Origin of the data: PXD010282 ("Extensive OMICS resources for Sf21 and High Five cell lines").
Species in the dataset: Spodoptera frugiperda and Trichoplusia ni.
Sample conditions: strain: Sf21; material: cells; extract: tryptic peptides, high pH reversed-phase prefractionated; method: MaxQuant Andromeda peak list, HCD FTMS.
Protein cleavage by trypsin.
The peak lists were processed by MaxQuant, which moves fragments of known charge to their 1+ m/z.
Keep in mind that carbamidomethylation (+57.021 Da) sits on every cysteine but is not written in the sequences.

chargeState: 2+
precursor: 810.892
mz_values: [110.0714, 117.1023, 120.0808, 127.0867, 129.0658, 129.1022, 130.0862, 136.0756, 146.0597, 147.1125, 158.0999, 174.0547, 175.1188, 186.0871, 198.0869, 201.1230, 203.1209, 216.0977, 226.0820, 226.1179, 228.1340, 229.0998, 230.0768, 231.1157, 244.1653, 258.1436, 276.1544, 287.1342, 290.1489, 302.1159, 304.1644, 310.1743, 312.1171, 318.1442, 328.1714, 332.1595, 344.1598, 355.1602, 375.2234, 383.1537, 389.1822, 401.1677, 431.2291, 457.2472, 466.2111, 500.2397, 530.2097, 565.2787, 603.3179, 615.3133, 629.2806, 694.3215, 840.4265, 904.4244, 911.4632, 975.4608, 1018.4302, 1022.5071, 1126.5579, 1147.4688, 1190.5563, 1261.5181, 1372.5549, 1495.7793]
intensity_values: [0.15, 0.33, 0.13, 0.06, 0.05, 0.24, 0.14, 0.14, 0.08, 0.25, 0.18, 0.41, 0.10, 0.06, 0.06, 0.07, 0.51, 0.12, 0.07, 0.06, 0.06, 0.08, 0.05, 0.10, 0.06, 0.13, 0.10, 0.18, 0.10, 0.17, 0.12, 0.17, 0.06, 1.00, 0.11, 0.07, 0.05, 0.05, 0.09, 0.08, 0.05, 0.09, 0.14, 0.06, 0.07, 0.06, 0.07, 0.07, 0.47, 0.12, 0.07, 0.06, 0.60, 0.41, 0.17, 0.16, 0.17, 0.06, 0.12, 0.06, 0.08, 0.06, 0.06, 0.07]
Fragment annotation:
ion	m/z
y1-H2O	129.1022
y1-NH3	130.0862
y1	147.1125
internal APG	226.1179
y2-H2O	258.1436
y2	276.1544
internal SQA	287.1342
a2	290.1489
internal PGM(ox)	302.1159
b2	318.1442
y3	375.2234
b3	431.2291
internal PGM(ox)PM	530.2097
y5	603.3179
internal PGM(ox)PMV	629.2806
y8-CH4SO	840.4265
y8	904.4244
y9-CH4SO	911.4632
y9	975.4608
y11-CH4SO	1126.5579
y11	1190.5563
Proposed sequence: VW(diox)ISQAPGM(ox)PMVEK, toss-up, 60%; VW(diox)ISQAP(ox)GMPMVEK, long shot, 30%
Localization is not certain.